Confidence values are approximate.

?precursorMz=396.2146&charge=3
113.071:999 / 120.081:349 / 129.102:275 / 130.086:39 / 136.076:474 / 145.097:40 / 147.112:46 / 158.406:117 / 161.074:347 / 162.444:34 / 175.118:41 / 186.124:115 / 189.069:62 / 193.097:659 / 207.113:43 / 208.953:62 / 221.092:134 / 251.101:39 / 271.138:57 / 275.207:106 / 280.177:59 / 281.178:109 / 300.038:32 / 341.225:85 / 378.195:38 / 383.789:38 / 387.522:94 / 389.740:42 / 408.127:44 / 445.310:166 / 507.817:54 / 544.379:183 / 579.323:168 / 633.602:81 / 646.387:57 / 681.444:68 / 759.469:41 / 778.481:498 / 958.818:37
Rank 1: GMGYSFVAVKK
P(correct): 99%
Mods: none
Monoisotopic mass: 1185.6216 Da
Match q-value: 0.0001
Order not fixed by the main ion series: G1-M2, G3-Y4, S5-F6, A8-V9
Peak annotations:
- imm. F, 120.081
- y1-H2O, 129.102
- y1-NH3, 130.086
- imm. Y, 136.076
- y1, 147.112
- a2, 161.074
- b2, 189.069
- y2, 275.207
- y7++, 389.740
- y4, 445.310
- y5, 544.379
- y7, 778.481

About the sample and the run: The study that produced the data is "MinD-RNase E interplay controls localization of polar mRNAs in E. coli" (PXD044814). Species of origin: Escherichia coli. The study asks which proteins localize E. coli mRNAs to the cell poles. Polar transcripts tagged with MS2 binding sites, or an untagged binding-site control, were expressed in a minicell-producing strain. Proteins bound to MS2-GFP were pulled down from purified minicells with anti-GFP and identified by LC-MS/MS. Sample details: strain: chi1488 (minicell-producing); material: minicells (cell poles); extract: anti-GFP pull-down of MS2-GFP-bound RNA, on-bead tryptic digest. The digesting enzyme was trypsin. Spectrometer: Q Exactive Plus. The peak lists were processed by MaxQuant, which moves fragments of known charge to their 1+ m/z.